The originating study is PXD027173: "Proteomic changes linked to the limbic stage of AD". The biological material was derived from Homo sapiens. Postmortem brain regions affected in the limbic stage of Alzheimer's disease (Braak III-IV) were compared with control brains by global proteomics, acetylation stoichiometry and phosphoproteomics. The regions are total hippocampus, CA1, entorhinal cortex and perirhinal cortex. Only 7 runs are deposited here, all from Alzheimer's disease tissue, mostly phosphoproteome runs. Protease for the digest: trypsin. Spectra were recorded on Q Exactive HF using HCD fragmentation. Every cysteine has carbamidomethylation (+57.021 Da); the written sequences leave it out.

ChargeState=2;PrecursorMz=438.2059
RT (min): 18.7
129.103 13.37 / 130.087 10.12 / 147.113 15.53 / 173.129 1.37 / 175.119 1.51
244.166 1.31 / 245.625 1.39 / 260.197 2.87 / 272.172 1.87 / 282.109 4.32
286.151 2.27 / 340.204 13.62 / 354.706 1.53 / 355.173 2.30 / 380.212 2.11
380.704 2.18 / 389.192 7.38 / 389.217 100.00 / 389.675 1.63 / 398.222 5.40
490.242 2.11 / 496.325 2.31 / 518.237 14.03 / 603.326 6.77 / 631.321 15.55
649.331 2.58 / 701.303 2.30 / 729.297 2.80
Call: S[Phospho]PDHVLK (prob. 99%)
Elemental formula: C35H59N10O14P; Monoisotopic mass: 874.3950 Da; Share of listed intensity explained: 77%; Bond coverage: 4 of 6; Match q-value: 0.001; Protein match: Microtubule-actin cross-linking factor 1, isoforms 1/2/3/4/5 (MACF1, Q9UPN3); Precursor neutral mass: 874.397 Da
Ion assignments: 129.103 y1-H2O, 130.087 y1-NH3, 147.113 y1, 260.197 y2, 282.109 b3-H3PO4, 354.706 y6(2+), 389.217 p-H3PO4(2+), 496.325 y4, 518.237 b5-H3PO4, 631.321 b6-H3PO4, 701.303 a6, 729.297 b6